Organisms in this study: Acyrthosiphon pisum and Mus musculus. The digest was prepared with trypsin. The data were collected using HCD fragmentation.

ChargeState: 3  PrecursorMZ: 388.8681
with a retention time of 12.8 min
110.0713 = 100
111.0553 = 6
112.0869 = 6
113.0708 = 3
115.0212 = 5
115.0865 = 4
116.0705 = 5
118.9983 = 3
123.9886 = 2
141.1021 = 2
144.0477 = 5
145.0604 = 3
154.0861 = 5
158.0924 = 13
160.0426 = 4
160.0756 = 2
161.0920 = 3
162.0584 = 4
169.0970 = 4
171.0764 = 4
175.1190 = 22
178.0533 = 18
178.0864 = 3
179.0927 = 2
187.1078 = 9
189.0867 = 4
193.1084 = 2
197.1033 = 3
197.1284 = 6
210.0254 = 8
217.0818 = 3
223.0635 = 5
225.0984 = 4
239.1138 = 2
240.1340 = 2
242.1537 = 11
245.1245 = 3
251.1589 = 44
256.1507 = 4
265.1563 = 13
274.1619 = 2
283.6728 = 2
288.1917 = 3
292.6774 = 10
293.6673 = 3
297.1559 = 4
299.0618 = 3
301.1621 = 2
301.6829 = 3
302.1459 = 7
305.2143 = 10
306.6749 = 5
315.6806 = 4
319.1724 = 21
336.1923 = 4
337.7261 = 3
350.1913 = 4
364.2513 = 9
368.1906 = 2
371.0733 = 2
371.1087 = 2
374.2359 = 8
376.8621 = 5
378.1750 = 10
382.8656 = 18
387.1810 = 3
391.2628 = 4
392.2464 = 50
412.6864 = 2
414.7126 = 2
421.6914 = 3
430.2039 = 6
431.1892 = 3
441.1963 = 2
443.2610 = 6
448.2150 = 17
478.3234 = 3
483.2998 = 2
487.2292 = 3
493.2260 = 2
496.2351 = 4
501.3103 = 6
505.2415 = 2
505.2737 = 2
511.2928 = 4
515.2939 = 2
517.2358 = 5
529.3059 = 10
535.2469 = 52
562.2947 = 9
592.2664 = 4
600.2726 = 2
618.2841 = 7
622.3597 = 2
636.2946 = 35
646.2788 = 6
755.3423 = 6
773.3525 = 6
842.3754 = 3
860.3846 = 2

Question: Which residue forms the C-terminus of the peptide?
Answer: The residue is arginine (R).

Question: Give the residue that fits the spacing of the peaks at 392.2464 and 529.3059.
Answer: Observed 137.0595, residue mass 137.0589, matched to histidine (H).

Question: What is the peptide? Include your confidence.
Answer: [+304.2071]-SHTSEGSR [almost certain, 99%]

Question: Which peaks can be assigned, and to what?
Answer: imm(H) 110.0713, y5+ 535.2469, b1+ 392.2464, y6+ 636.2946, y1+ 175.1190, y3+ 319.1724, p-H2O+++ 382.8656, y4+ 448.2150, b2++ 265.1563, y1-NH3+ 158.0924, tag ion 305.2143, b2+ 529.3059, y7-H2O++ 378.1750, a1+ 364.2513, y3-NH3+ 302.1459, y6-H2O+ 618.2841, imm(R-NH3) 112.0869, y7-H2O+ 755.3423, a2+ 501.3103, y7+ 773.3525, y4-H2O+ 430.2039, y5-H2O+ 517.2358, b3-H2O++ 306.6749, b2-H2O++ 256.1507, internal TS 189.0867, b2-H2O+ 511.2928, internal TS-H2O 171.0764, b4-H2O++ 350.1913, b3++ 315.6806, y2-NH3+ 245.1245, internal GS 145.0604, y7++ 387.1810, internal TS-CO 161.0920, internal SE 217.0818, y4-NH3+ 431.1892, b5-H2O++ 414.7126, y3-H2O+ 301.1621, internal HT 239.1138

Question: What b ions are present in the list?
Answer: b1, b2 and b3.

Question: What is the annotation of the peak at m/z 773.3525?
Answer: The ion y7+ gives the peak at m/z 773.3525; it corresponds to the last 7 residues (HTSEGSR), charge 1+.

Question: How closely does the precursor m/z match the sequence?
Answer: m/z (calc) = 388.8691; error = -2.6 ppm.